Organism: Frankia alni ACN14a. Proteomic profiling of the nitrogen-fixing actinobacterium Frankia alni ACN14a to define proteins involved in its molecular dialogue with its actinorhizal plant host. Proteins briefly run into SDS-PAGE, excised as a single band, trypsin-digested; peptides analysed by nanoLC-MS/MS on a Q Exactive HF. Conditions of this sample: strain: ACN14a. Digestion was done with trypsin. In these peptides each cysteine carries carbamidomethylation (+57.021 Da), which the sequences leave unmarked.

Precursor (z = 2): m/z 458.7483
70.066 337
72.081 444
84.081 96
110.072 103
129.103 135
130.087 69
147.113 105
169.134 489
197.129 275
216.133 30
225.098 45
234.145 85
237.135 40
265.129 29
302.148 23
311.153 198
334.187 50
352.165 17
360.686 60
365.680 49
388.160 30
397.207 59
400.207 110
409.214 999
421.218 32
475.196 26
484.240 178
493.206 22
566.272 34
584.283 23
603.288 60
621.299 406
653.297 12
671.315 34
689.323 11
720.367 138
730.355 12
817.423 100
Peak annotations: 147.113 (y(1)), 234.145 (y(2)), 397.207 (y(3)), 484.240 (y(4)), 621.299 (y(5)), 311.153 (y(5)^2+), 720.367 (y(6)), 360.686 (y(6)^2+), 817.423 (y(7)), 409.214 (y(7)^2+), 197.129 (b(2)), 129.103 (y(1)-18), 130.087 (y(1)-17), 216.133 (y(2)-18), 603.288 (y(5)-18), 302.148 (y(5)-18^2+), 400.207 (y(7)-18^2+), 169.134 (a(2)), 225.098 (internal HS), 237.135 (internal VH), 334.187 (internal PVH), 388.160 (internal HSY), 421.218 (internal PVHS), 475.196 (internal HSYS), 584.283 (internal PVHSY), 671.315 (internal PVHSYS), 70.066 (immonium P), 72.081 (immonium V), 84.081 (immonium K-17), 110.072 (immonium H)
Proposed sequence: VPVHSYSK
Confidence: firm
Alternative assignments: nothing close
PTMs: none; Intensity explained: 96%; Bonds covered: 7 of 7; Taxon: Frankia alni; Stretches of unproven order: none